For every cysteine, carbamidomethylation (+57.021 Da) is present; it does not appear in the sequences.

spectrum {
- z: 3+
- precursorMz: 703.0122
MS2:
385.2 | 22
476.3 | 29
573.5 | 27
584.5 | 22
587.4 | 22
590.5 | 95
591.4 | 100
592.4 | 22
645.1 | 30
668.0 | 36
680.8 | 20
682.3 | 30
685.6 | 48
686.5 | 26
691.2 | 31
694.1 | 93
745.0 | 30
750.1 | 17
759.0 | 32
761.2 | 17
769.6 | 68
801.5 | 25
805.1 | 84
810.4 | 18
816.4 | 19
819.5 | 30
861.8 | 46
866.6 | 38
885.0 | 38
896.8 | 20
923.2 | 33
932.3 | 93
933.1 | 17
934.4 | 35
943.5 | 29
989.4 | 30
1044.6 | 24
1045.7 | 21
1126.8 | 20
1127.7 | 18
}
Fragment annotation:
m/z 476.3: y4
m/z 591.4: y5
m/z 819.5: y7
m/z 934.4: y8
m/z 761.2: y13(2+)
m/z 810.4: y14(2+)
m/z 932.3: y16(2+)
m/z 943.5: b8
m/z 1044.6: b9
m/z 645.1: b11(2+)
m/z 759.0: b13(2+)
m/z 816.4: b14(2+)
m/z 750.1: b13-H2O(2+)
m/z 587.4: b5 or b10(2+)
m/z 801.5: y14-H2O(2+) or y7-H2O
m/z 592.4: y5 13C
Sequence: MLNEVKDITEDDIDTSLR
Confidence: almost certain, 99%
Not ruled out: none found
PTMs: none; Chemical formula: C87H147N23O35S; Mass error: -0.1 ppm; Intensity explained: 37%; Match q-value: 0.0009; Neutral mass: 2106.015 Da; Residues the ladder does not order: M1-L2, N3-E4, K6-I8, D12-I13, T15-R18

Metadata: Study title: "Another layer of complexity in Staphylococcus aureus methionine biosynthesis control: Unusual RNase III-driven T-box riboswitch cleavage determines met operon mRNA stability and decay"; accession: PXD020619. The sample was sourced from Staphylococcus aureus subsp. aureus str. Newman. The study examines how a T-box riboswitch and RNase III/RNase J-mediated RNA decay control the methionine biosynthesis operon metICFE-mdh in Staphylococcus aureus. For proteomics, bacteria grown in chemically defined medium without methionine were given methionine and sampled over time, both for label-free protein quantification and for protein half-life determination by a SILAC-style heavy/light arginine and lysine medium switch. The protease used was trypsin. Fragment masses are of low resolution, good to about 0.5 m/z.